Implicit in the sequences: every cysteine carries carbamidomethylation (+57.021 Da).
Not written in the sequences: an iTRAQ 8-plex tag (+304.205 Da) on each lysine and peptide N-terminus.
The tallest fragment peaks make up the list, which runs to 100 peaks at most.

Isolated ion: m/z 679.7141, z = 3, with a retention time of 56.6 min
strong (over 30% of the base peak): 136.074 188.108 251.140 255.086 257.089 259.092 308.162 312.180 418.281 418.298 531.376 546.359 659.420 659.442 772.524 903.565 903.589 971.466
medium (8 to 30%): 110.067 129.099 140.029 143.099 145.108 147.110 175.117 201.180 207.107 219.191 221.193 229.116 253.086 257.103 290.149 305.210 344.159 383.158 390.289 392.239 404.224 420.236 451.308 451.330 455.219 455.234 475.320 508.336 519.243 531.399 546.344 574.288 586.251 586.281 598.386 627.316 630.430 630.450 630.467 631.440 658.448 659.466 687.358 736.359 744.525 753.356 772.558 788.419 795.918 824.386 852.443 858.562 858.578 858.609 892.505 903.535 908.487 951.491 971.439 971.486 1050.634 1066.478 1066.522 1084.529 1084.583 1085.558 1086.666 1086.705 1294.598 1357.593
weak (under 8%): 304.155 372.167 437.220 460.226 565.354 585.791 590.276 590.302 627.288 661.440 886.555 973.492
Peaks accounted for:
- 175.12: y1
- 312.18: y2
- 687.36: y5
- 788.42: y6
- 1066.48: y8
- 590.30: y9^2+
- 1294.60: y10
- 418.30: b1
- 531.38: b2
- 630.45: b3
- 858.56: b5
- 1086.67: b7
- 136.07: imm Y
Top candidate: LLVLDIDYTLFDHR
Confidence: 0.99
Modified residues: only the fixed ones | Formula: C88[13C]7H149N22[15N]O26 | Precursor mass error: -2.2 ppm | Intensity explained: 19% | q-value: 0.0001 | Observed mass: 2036.120 Da

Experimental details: Taxonomy: Arachis hypogaea. Conditions of this sample: run type: fraction series; material: shell; extract: high-pH reversed-phase peptide fraction; itraq channels: mixed treatment conditions. Digestion protease: trypsin. Spectrometer: TripleTOF 5600.